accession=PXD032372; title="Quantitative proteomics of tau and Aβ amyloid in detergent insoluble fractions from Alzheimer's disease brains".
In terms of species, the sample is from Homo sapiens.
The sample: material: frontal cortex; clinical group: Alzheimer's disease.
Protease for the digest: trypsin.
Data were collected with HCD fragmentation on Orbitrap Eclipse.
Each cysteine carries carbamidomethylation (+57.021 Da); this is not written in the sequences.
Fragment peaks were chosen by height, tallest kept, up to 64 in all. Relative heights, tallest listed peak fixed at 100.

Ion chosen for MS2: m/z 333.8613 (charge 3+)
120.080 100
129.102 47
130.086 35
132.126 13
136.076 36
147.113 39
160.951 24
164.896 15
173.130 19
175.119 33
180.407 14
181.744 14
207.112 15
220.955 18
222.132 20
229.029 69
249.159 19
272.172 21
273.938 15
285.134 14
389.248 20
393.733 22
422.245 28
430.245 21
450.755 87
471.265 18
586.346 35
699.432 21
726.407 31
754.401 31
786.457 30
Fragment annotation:
y1+ 147.113
y3+ 430.245
y4+ 586.346
y5+ 699.432
y6+ 786.457
y6++ 393.733
y7++ 422.245
y8++ 450.755
y1-NH3+ 130.086
y3-NH3++ 207.112
a2+ 129.102
Assignment: VGGSIRPWK 0.99
Calculated monoisotopic mass: 998.5661 Da
Precursor mass error: -4.1 ppm
Explained intensity: 41%
Cleavages seen: 7 of 8
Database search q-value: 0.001
Protein match: Rho GTPase-activating protein 21 (ARHGAP21, Q5T5U3)
Residues: 951-959